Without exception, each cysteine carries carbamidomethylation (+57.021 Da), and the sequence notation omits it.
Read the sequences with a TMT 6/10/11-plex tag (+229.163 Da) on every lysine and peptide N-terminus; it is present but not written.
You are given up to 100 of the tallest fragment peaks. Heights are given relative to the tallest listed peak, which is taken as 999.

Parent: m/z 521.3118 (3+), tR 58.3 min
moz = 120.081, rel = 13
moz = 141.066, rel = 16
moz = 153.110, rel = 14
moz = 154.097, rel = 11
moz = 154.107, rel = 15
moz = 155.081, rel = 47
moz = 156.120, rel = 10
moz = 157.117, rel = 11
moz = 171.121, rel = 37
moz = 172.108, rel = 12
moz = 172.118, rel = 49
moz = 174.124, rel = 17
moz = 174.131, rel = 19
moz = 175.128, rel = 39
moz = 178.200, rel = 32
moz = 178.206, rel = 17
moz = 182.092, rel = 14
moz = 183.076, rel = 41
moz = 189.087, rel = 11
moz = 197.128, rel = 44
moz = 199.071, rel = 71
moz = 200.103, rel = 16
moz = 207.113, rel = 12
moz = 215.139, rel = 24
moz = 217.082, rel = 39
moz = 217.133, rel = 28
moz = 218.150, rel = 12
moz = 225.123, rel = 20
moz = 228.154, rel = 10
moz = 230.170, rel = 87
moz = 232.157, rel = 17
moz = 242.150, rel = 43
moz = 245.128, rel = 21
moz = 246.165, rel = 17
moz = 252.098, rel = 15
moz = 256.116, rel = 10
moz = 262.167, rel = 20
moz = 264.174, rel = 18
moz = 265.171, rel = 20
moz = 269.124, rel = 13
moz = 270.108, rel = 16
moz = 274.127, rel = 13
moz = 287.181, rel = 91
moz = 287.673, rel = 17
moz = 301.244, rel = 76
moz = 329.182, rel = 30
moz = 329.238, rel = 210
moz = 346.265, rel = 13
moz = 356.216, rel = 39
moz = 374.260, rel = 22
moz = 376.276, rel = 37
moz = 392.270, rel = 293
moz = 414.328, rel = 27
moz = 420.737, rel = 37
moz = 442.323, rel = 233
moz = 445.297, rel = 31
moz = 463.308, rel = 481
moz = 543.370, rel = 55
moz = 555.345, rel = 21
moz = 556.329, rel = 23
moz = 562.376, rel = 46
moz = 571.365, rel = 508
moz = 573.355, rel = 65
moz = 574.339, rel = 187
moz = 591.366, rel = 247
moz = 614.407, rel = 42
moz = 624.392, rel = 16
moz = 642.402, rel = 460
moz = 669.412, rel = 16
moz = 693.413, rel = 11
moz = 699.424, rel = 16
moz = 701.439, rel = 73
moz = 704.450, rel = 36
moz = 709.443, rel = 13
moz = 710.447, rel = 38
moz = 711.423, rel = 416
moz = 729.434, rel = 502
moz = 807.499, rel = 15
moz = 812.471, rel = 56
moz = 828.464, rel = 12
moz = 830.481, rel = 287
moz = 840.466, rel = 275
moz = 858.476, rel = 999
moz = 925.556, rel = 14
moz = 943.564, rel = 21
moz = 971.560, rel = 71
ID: unidentified

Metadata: This one is from Mus musculus. Recorded for this sample: run type: fraction series; material: liver; genotype: Hlcs floxed; time: 24 h fasted; tmt mix: eGFP-injected control and iCre-injected Hlcs liver knockout; fraction: 19. Proteolysis: trypsin. Spectra from Orbitrap Fusion Lumos, fragmentation method HCD.